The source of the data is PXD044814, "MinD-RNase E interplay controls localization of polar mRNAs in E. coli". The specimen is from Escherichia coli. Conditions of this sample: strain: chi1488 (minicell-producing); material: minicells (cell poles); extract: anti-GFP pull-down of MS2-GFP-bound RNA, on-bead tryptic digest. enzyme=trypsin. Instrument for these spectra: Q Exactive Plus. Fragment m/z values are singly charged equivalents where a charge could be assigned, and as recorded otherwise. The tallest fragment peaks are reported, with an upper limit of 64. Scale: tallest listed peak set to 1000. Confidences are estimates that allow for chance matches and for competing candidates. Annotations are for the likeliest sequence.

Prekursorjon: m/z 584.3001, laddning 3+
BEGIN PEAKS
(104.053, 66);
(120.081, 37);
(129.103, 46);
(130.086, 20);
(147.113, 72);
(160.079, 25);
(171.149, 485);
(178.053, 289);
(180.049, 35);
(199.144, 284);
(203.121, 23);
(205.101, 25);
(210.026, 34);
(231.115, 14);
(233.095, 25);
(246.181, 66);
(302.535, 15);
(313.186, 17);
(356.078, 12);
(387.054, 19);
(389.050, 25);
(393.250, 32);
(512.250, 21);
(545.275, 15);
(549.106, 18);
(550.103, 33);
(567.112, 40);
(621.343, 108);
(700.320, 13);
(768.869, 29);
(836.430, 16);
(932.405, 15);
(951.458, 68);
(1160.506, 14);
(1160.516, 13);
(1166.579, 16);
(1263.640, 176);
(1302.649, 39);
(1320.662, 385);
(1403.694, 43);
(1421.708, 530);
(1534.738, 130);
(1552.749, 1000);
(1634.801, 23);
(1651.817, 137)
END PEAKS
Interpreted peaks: y1 at 147.113, y2 at 246.181, y3 at 393.250, y5 at 621.343, y7 at 836.430, y8 at 951.458, y10 at 1166.579, y11 at 1263.640, y12 at 1320.662, y13 at 1421.708, y14 at 1552.749, y15 at 1651.817, b2 at 199.144, y1-H2O at 129.103, y1-NH3 at 130.086, y12-H2O at 1302.649, y13-H2O at 1403.694, y14-H2O at 1534.738, y15-NH3 at 1634.801, a2 at 171.149, int(VM-CO) at 203.121, int(MT-CO) at 205.101, int(VM) at 231.115, int(MT) at 233.095, int(PSK) at 313.186, imm(M) at 104.053, imm(F) at 120.081
Sequence: VVMTGPSKDNTPMFVK
ID confidence: 99%
Close rivals: n/a
Modified residues: none | Formula: C77H127N19O23S2 | Backbone bonds with an ion: 12 of 15 | Source protein: Glyceraldehyde-3-phosphate dehydrogenase A (gapA, P0A9B4) | Organism: Escherichia coli | Precursor neutral mass: 1749.878 Da